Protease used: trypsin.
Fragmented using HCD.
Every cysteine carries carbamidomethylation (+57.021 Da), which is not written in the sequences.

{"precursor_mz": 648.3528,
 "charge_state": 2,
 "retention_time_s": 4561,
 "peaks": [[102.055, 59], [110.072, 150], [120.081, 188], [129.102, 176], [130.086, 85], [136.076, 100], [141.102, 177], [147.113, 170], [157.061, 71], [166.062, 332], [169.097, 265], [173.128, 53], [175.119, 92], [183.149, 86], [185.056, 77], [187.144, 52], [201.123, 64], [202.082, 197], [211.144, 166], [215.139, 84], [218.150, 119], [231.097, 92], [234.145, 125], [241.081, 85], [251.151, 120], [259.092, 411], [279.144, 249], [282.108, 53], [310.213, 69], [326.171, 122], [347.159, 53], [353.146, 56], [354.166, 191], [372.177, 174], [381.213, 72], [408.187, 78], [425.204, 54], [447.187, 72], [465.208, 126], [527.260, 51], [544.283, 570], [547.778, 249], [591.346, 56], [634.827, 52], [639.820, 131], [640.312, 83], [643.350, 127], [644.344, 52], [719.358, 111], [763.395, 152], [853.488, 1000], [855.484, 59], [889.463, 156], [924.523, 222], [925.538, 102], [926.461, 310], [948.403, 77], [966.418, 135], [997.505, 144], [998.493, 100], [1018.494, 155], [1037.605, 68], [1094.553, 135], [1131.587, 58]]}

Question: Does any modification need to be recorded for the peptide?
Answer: Negative.

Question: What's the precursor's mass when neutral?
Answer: Neutral mass = 2 × (m/z − 1.00728) = 1294.691 Da.

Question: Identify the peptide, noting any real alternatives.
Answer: EEIAPLVPSANR
Probability correct: 99%

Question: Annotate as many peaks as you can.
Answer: 102.055 (a1), 175.119 (y1), 231.097 (a2), 241.081 (b2-H2O), 259.092 (b2), 310.213 (internal PLV), 354.166 (b3-H2O), 372.177 (b3), 425.204 (b4-H2O), 527.260 (y5-NH3), 544.283 (y5), 643.350 (y6), 853.488 (y8), 924.523 (y9), 1037.605 (y10)